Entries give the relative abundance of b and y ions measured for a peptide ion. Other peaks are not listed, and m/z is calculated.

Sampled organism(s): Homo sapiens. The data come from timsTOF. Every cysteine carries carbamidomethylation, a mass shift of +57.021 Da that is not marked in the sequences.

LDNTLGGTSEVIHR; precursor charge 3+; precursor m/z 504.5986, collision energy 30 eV
478.251 | 1000 "y9²⁺"
449.741 | 891 "y8²⁺"
955.496 | 827 "y9"
699.852 | 655 "y13²⁺"
772.384 | 646 "b8"
740.405 | 582 "y6"
841.453 | 563 "y7"
312.178 | 527 "y2"
557.293 | 509 "b5"
425.262 | 491 "y3"
534.793 | 464 "y10²⁺"
1068.580 | 436 "y10"
585.317 | 391 "y11²⁺"
1169.627 | 354 "y11"
653.373 | 345 "y5"
898.474 | 336 "y8"
524.330 | 327 "y4"
444.209 | 173 "b4"

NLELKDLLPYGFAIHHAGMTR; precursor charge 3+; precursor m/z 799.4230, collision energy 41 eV
461.737 | 1000 "y8²⁺"
729.359 | 861 "y13²⁺"
713.383 | 675 "b6"
405.195 | 614 "y7²⁺"
497.256 | 554 "y9²⁺"
785.901 | 512 "y14²⁺"
922.468 | 500 "y8"
357.177 | 494 "b3"
899.956 | 476 "y16²⁺"
535.266 | 422 "y5"
939.551 | 416 "b8"
600.337 | 392 "b10²⁺"
464.229 | 385 "y4"
737.901 | 380 "b13²⁺"
993.505 | 367 "y9"
407.207 | 361 "y3"
1020.546 | 331 "y18²⁺"
228.134 | 307 "b2"
826.467 | 307 "b7"
842.443 | 307 "y15²⁺"
931.502 | 301 "b16²⁺"
672.325 | 277 "y6"
809.384 | 277 "y7"
964.004 | 151 "y17²⁺"
1141.609 | 60 "y20²⁺"
1199.667 | 54 "b10"

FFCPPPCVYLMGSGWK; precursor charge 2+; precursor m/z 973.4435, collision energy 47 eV
1005.432 | 1000 "b8"
746.333 | 855 "b6"
477.246 | 825 "y4"
390.214 | 804 "y3"
552.228 | 742 "b4"
665.308 | 670 "y6"
1297.607 | 567 "y11"
1491.712 | 433 "y13"
1394.660 | 423 "y12"
455.175 | 412 "b3"
534.267 | 371 "y5"
778.392 | 247 "y7"
941.455 | 227 "y8"

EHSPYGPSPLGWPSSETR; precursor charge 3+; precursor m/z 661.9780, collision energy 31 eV
676.326 | 1000 "y6"
671.278 | 502 "b6"
476.712 | 489 "b9²⁺"
565.285 | 479 "y10²⁺"
579.273 | 461 "y5"
338.667 | 442 "y6²⁺"
451.194 | 410 "b4"
859.413 | 392 "y16²⁺"
428.185 | 369 "b8²⁺"
1129.564 | 364 "y10"
561.764 | 327 "b11²⁺"
657.328 | 327 "y12²⁺"
855.363 | 327 "b8"
654.804 | 300 "b12²⁺"
768.331 | 290 "b7"
862.405 | 286 "y7"
1032.511 | 272 "y9"
614.257 | 267 "b5"
1122.521 | 171 "b11"
919.427 | 152 "y8"
492.241 | 65 "y4"

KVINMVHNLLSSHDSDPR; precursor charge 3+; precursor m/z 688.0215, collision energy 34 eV
689.329 | 1000 "y12²⁺"
895.946 | 1000 "b16²⁺"
581.842 | 928 "b10²⁺"
917.947 | 757 "y16²⁺"
900.381 | 613 "y8"
272.172 | 577 "y2"
822.465 | 504 "b7"
468.758 | 414 "b8²⁺"
726.317 | 324 "y6"
936.508 | 117 "b8"

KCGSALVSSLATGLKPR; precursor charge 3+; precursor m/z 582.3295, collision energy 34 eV
471.790 | 1000 "y9²⁺"
402.208 | 903 "b8²⁺"
617.308 | 558 "b6"
513.351 | 478 "y4"
570.372 | 416 "y5"
1029.605 | 372 "y10"
671.420 | 89 "y6"

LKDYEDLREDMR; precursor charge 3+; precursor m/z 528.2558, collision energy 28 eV
613.777 | 1000 "y9²⁺"
410.211 | 836 "y6²⁺"
671.291 | 746 "y10²⁺"
532.245 | 691 "y8²⁺"
639.304 | 630 "b10²⁺"
467.724 | 527 "y7²⁺"
764.346 | 448 "b6"
735.338 | 382 "y11²⁺"
306.159 | 273 "y2"
357.213 | 230 "b3"

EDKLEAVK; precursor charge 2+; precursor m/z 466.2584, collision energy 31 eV
446.261 | 1000 "y4"
246.181 | 850 "y2"
317.218 | 843 "y3"
559.345 | 657 "y5"
486.256 | 628 "b4"
802.467 | 593 "y7"
687.440 | 479 "y6"
615.298 | 407 "b5"
785.404 | 343 "b7"
686.336 | 329 "b6"

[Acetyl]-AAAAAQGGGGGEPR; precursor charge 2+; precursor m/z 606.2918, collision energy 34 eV
398.203 | 1000 "b5"
272.172 | 542 "y2"
327.166 | 510 "b4"
526.262 | 490 "b6"
572.279 | 490 "y6"
686.322 | 469 "y8"
814.380 | 448 "y9"
256.129 | 417 "b3"
885.417 | 391 "y10"
640.305 | 380 "b8"
956.454 | 344 "y11"
583.283 | 312 "b7"
1098.529 | 302 "y13"
697.326 | 271 "b9"
458.236 | 219 "y4"
1027.492 | 135 "y12"
629.300 | 104 "y7"